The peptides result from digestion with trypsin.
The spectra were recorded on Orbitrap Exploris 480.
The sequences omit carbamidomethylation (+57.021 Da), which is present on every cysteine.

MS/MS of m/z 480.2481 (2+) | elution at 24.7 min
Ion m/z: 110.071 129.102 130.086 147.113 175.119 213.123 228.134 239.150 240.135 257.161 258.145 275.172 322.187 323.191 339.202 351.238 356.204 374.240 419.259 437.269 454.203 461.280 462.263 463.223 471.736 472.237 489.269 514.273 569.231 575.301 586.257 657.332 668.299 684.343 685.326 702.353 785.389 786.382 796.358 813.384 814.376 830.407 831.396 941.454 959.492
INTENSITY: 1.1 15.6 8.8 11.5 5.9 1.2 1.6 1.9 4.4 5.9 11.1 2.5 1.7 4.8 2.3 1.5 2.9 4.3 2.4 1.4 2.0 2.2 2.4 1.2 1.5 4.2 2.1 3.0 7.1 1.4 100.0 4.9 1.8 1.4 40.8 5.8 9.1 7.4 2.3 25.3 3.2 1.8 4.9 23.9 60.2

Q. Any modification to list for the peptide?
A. No, none to report.

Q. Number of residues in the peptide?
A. 8 residues long.

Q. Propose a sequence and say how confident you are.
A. RAQDDVQK, probability 99%

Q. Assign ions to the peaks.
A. 129.102 [y1-H2O] | 130.086 [y1-NH3] | 147.113 [y1] | 228.134 [internal VQ] | 257.161 [y2-H2O] | 258.145 [y2-NH3] | 275.172 [y2] | 356.204 [b3] | 374.240 [y3] | 454.203 [b4-NH3] | 471.736 [parent-NH3 2+] | 472.237 [y4-NH3] | 489.269 [y4] | 569.231 [b5-NH3] | 586.257 [b5] | 657.332 [a6] | 668.299 [b6-NH3] | 685.326 [b6] | 785.389 [a7] | 796.358 [b7-NH3] | 813.384 [b7] | 959.492 [parent]